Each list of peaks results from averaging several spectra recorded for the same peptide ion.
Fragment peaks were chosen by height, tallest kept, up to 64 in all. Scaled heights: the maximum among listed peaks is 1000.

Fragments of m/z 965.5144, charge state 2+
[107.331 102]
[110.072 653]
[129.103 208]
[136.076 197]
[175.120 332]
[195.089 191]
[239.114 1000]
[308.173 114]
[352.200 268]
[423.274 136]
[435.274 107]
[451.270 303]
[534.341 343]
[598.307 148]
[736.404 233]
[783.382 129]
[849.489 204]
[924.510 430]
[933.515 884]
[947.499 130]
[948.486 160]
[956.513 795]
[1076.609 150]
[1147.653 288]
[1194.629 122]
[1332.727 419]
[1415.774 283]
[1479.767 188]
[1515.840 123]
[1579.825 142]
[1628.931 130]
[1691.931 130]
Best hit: HTLVM(ox)GQANIISDVFIR, 0.99
Mods: oxidation on M5; Formula: C85H140N24O25S; Calculated monoisotopic mass: 1929.0142 Da; Intensity explained: 79%; Cleavages seen: 11 of 16
Marked peaks:
[107.331 102] "n/a"
[110.072 653] "Imm-H"
[129.103 208] "n/a"
[136.076 197] "n/a"
[175.120 332] "y1"
[195.089 191] "n/a"
[239.114 1000] "b2"
[308.173 114] "n/a"
[352.200 268] "b3"
[423.274 136] "a4"
[435.274 107] "y3"
[451.270 303] "b4"
[534.341 343] "y4"
[598.307 148] "b5"
[736.404 233] "y6"
[783.382 129] "b7"
[849.489 204] "y7"
[924.510 430] "n/a"
[933.515 884] "p-CH4SO(2+)"
[947.499 130] "n/a"
[948.486 160] "n/a"
[956.513 795] "p-H2O(2+)"
[1076.609 150] "y9"
[1147.653 288] "y10"
[1194.629 122] "b11"
[1332.727 419] "y12"
[1415.774 283] "y13-CH4SO"
[1479.767 188] "y13"
[1515.840 123] "n/a"
[1579.825 142] "n/a"
[1628.931 130] "n/a"
[1691.931 130] "y15"

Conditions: The analysed material came from Escherichia coli. The fragmentation method was HCD.